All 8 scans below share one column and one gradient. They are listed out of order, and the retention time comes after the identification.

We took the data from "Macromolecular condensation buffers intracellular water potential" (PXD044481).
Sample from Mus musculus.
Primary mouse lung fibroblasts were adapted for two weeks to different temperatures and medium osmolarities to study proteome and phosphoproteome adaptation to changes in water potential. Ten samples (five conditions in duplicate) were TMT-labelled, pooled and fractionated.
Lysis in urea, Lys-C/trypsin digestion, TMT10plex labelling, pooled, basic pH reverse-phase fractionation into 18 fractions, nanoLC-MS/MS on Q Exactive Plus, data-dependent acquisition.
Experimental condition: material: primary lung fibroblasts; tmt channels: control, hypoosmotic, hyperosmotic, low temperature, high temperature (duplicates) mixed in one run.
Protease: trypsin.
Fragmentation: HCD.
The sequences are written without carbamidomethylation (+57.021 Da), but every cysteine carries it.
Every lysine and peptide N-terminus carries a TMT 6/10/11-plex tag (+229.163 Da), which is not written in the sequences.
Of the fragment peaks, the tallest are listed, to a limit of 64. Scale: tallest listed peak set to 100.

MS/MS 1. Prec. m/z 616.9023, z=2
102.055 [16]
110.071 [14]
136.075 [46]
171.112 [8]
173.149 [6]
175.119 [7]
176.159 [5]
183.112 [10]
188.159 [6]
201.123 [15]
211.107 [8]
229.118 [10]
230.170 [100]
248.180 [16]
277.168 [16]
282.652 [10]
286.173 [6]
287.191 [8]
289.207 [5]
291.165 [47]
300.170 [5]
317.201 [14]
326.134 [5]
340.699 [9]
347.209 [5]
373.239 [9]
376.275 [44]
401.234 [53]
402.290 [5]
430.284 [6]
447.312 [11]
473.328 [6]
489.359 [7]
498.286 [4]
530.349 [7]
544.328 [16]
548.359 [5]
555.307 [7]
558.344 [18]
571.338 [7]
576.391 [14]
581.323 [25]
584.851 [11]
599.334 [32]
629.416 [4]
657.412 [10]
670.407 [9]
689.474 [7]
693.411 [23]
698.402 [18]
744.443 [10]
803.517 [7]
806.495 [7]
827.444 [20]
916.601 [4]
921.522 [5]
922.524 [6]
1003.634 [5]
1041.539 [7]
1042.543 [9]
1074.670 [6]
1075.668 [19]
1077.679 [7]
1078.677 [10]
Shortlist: {"SLNLSLK": "99%"}
Fragment assignments: 376.28 -> y(1) +K, 489.36 -> y(2) +L, 576.39 -> y(3) +S, 689.47 -> y(4) +L, 803.52 -> y(5) +N, 916.60 -> y(6) +L, 317.20 -> b(1) +S, 430.28 -> b(2) +L, 544.33 -> b(3) +N, 657.41 -> b(4) +L, 744.44 -> b(5) +S, 289.21 -> a(1), 402.29 -> a(2), 629.42 -> a(4), 230.17 -> tag ion
RT: 105.7 min

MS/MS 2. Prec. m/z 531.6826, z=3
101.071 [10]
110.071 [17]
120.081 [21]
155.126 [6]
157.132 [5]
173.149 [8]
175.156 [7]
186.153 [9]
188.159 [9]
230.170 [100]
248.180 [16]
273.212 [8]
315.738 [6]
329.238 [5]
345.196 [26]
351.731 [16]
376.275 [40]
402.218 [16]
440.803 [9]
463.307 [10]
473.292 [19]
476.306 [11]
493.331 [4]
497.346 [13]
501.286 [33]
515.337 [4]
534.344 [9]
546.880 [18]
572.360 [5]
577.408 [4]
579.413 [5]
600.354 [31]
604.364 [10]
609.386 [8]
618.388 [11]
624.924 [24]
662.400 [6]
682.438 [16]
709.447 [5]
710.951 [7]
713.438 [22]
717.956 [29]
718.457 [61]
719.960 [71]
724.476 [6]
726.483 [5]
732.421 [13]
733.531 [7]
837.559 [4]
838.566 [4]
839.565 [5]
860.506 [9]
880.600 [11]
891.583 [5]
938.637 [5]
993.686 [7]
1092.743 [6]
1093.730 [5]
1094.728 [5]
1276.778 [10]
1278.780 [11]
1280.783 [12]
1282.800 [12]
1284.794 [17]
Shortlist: {"DGVVLFKK": "99%"}
Fragment assignments: 376.28 -> y(1) +K, 733.53 -> y(2) +K, 880.60 -> y(3) +F, 440.80 -> y(3) 2+, 993.69 -> y(4) +L, 497.35 -> y(4) 2+, 1092.74 -> y(5) +V, 546.88 -> y(5) 2+, 624.92 -> y(7) 2+ +GV, 345.20 -> b(1) +D, 402.22 -> b(2) +G, 501.29 -> b(3) +V, 600.35 -> b(4) +V, 713.44 -> b(5) +L, 860.51 -> b(6) +F, 609.39 -> b(7) 2+ +K, 473.29 -> a(3), 572.36 -> a(4), 120.08 -> Imm-F, 230.17 -> tag ion
RT: 107.2 min

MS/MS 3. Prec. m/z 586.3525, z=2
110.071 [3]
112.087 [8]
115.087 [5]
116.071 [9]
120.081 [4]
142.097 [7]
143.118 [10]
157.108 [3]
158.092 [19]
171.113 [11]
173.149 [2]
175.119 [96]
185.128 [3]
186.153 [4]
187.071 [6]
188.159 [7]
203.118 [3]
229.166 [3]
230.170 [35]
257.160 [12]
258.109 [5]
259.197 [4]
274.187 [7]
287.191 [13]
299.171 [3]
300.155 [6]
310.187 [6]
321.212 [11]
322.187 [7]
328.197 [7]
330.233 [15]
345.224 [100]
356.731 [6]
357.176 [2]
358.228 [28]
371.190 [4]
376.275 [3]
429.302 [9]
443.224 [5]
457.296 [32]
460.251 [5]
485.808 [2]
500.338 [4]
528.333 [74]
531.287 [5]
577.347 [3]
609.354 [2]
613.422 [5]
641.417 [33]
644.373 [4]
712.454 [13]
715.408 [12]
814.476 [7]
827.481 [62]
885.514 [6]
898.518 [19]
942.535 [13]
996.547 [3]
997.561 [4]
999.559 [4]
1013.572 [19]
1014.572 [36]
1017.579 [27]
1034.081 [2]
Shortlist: {"GAVAIADAVR": "99%"}
Fragment assignments: 175.12 -> y(1) +R, 274.19 -> y(2) +V, 345.22 -> y(3) +A, 460.25 -> y(4) +D, 531.29 -> y(5) +A, 644.37 -> y(6) +I, 715.41 -> y(7) +A, 814.48 -> y(8) +V, 885.51 -> y(9) +A, 287.19 -> b(1) +G, 358.23 -> b(2) +A, 457.30 -> b(3) +V, 528.33 -> b(4) +A, 641.42 -> b(5) +I, 712.45 -> b(6) +A, 827.48 -> b(7) +D, 898.52 -> b(8) +A, 157.11 -> y(1)-H2O, 158.09 -> y(1)-NH3, 257.16 -> y(2)-NH3, 328.20 -> y(3)-NH3, 443.22 -> y(4)-NH3, 259.20 -> a(1), 330.23 -> a(2), 429.30 -> a(3), 500.34 -> a(4), 613.42 -> a(5), 577.35 -> parent-H2O 2+, 143.12 -> internal-AV-CO, 171.11 -> internal-AV, 185.13 -> internal-AI, 187.07 -> internal-AD, 258.11 -> internal-ADA, 300.16 -> internal-IAD, 357.18 -> internal-ADAV, 371.19 -> internal-AIAD, 112.09 -> Imm-R-NH3, 230.17 -> tag ion
RT: 80.6 min

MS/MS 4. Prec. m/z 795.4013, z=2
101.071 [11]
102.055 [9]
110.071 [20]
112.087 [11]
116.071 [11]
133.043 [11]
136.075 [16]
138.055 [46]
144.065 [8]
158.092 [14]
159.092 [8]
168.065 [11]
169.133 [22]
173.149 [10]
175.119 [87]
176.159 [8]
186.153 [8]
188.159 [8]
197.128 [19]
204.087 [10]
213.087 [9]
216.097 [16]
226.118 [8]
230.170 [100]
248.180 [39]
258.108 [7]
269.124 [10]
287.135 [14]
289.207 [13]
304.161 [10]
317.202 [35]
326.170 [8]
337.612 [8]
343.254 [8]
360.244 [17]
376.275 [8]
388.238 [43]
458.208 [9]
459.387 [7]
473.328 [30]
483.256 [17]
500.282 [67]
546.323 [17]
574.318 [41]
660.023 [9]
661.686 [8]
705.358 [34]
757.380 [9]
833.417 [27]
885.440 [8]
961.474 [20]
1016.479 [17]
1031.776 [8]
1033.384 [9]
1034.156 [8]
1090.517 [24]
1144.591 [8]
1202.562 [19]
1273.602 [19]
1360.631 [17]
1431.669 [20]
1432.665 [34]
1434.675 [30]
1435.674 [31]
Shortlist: {"SAWMQQEPVER": "99%"}
Fragment assignments: 175.12 -> y(1) +R, 304.16 -> y(2) +E, 500.28 -> y(4) +PV, 757.38 -> y(6) +QE, 885.44 -> y(7) +Q, 1016.48 -> y(8) +M, 1202.56 -> y(9) +W, 1273.60 -> y(10) +A, 317.20 -> b(1) +S, 388.24 -> b(2) +A, 574.32 -> b(3) +W, 705.36 -> b(4) +M, 833.42 -> b(5) +Q, 961.47 -> b(6) +Q, 1090.52 -> b(7) +E, 158.09 -> y(1)-NH3, 287.14 -> y(2)-NH3, 483.26 -> y(4)-NH3, 289.21 -> a(1), 360.24 -> a(2), 546.32 -> a(3), 169.13 -> internal-PV-CO, 197.13 -> internal-PV, 258.11 -> internal-QE, 326.17 -> internal-EPV, 101.07 -> Imm-Q, 102.06 -> Imm-E, 112.09 -> Imm-R-NH3, 159.09 -> Imm-W, 230.17 -> tag ion
RT: 77.8 min

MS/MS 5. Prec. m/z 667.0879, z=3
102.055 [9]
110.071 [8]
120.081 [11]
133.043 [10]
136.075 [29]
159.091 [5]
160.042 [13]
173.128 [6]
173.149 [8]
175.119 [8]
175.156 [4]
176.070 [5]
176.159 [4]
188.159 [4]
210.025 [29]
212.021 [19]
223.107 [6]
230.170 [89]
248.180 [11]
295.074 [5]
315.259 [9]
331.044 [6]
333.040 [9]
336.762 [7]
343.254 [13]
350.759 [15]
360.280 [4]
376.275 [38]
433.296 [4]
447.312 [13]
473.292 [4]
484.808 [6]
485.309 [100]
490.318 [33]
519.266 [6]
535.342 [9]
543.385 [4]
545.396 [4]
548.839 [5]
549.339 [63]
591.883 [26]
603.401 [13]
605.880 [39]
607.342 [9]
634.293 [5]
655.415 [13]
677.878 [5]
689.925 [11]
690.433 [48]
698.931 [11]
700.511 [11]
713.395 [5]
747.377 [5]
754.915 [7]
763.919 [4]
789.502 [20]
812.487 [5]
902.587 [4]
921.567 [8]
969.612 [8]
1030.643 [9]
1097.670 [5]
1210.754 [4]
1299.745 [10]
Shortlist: {"LKPGDQLVSINK": "99%"}
Fragment assignments: 376.28 -> y(1) +K, 490.32 -> y(2) +N, 603.40 -> y(3) +I, 690.43 -> y(4) +S, 789.50 -> y(5) +V, 902.59 -> y(6) +L, 1030.64 -> y(7) +Q, 1299.75 -> y(10) +PGD, 343.25 -> b(1) +L, 700.51 -> b(2) +K, 350.76 -> b(2) 2+, 969.61 -> b(5) +PGD, 485.31 -> b(5) 2+, 1097.67 -> b(6) +Q, 549.34 -> b(6) 2+, 1210.75 -> b(7) +L, 605.88 -> b(7) 2+, 655.42 -> b(8) 2+ +V, 698.93 -> b(9) 2+ +S, 812.49 -> b(11) 2+ +IN, 473.29 -> y(2)-NH3, 689.93 -> b(9)-H2O 2+, 315.26 -> a(1), 230.17 -> tag ion
RT: 104.3 min

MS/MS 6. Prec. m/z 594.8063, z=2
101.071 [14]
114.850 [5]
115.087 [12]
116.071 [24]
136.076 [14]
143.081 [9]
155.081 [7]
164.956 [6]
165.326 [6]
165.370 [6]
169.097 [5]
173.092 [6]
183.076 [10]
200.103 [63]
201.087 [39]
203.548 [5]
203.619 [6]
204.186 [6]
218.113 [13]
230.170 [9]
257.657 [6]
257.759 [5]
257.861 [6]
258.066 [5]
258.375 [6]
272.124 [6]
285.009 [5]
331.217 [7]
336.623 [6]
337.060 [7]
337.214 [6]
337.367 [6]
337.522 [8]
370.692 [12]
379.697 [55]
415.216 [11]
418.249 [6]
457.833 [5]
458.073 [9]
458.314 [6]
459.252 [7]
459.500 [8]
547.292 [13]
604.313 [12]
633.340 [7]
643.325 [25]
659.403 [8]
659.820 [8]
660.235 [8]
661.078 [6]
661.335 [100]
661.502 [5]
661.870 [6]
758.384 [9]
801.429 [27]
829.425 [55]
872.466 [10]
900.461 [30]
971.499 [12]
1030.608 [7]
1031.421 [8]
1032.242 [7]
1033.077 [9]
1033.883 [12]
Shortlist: {"TSEGGPAAAQA": "99%"}
Fragment assignments: 218.11 -> y(2) +QA, 331.22 -> b(1) +T, 418.25 -> b(2) +S, 547.29 -> b(3) +E, 604.31 -> b(4) +G, 661.34 -> b(5) +G, 758.38 -> b(6) +P, 829.43 -> b(7) +A, 900.46 -> b(8) +A, 971.50 -> b(9) +A, 200.10 -> y(2)-H2O, 201.09 -> y(2)-NH3, 272.12 -> y(3)-NH3, 643.33 -> b(5)-H2O, 633.34 -> a(5), 801.43 -> a(7), 872.47 -> a(8), 101.07 -> Imm-Q, 230.17 -> tag ion
RT: 34.0 min

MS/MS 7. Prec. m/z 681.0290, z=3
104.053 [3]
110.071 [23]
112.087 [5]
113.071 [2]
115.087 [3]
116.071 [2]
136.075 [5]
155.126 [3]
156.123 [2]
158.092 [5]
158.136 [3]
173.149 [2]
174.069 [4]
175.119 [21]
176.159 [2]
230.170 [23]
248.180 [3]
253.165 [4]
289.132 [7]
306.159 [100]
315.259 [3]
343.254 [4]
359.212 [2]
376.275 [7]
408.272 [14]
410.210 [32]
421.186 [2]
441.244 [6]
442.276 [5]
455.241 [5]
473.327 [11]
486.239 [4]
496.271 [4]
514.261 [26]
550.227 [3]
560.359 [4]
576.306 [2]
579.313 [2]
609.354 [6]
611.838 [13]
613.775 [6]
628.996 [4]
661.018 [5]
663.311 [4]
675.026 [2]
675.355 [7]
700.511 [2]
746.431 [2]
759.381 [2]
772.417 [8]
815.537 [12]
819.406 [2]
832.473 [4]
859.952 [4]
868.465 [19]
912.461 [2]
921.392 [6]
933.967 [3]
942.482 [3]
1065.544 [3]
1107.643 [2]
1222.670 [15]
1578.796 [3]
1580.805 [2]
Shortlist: {"LKDYEDLREDMR": "99%"}
Fragment assignments: 175.12 -> y(1) +R, 306.16 -> y(2) +M, 421.19 -> y(3) +D, 550.23 -> y(4) +E, 819.41 -> y(6) +LR, 410.21 -> y(6) 2+, 613.78 -> y(9) 2+ +YED, 343.25 -> b(1) +L, 700.51 -> b(2) +K, 815.54 -> b(3) +D, 408.27 -> b(3) 2+, 1107.64 -> b(5) +YE, 1222.67 -> b(6) +D, 611.84 -> b(6) 2+, 746.43 -> b(8) 2+ +LR, 868.47 -> b(10) 2+ +ED, 158.09 -> y(1)-NH3, 289.13 -> y(2)-NH3, 859.95 -> b(10)-NH3 2+, 315.26 -> a(1), 675.03 -> parent-H2O 3+, 675.36 -> parent-NH3 3+, 514.26 -> internal-EDLR, 104.05 -> Imm-M, 112.09 -> Imm-R-NH3, 136.08 -> Imm-Y, 230.17 -> tag ion
RT: 93.0 min

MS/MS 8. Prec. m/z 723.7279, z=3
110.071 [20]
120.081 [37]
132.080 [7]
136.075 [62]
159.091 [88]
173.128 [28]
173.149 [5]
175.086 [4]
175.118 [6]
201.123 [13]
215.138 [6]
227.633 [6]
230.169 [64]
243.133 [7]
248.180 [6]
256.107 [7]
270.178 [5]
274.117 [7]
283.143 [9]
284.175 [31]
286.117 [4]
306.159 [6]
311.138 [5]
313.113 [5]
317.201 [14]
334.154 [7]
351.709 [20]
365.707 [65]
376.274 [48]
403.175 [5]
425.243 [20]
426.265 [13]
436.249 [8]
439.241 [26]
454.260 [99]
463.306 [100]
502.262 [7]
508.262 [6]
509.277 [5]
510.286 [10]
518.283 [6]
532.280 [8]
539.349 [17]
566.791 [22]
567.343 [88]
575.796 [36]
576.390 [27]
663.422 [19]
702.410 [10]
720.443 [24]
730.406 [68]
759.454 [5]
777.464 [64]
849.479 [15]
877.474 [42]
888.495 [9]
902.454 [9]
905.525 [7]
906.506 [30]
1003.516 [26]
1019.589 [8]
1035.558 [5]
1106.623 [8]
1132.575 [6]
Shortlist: {"SHIYFWSLEGGSLSK": "99%"}
Fragment assignments: 376.27 -> y(1) +K, 463.31 -> y(2) +S, 576.39 -> y(3) +L, 663.42 -> y(4) +S, 720.44 -> y(5) +G, 777.46 -> y(6) +G, 906.51 -> y(7) +E, 1019.59 -> y(8) +L, 1106.62 -> y(9) +S, 317.20 -> b(1) +S, 454.26 -> b(2) +H, 227.63 -> b(2) 2+, 567.34 -> b(3) +I, 284.18 -> b(3) 2+, 730.41 -> b(4) +Y, 365.71 -> b(4) 2+, 877.47 -> b(5) +F, 439.24 -> b(5) 2+, 532.28 -> b(6) 2+ +W, 575.80 -> b(7) 2+ +S, 759.45 -> y(6)-H2O, 888.50 -> y(7)-H2O, 436.25 -> b(2)-H2O, 1132.58 -> b(7)-H2O, 566.79 -> b(7)-H2O 2+, 426.27 -> a(2), 539.35 -> a(3), 702.41 -> a(4), 849.48 -> a(5), 173.13 -> internal-SL-CO, 201.12 -> internal-SL, 215.14 -> internal-LE-CO, 243.13 -> internal-LE, 256.11 -> internal-WS-H2O, 274.12 -> internal-WS, 283.14 -> internal-YF-CO, 306.16 -> internal-FW-CO, 311.14 -> internal-YF, 334.15 -> internal-FW, 110.07 -> Imm-H, 120.08 -> Imm-F, 136.08 -> Imm-Y, 159.09 -> Imm-W, 230.17 -> tag ion
RT: 136.0 min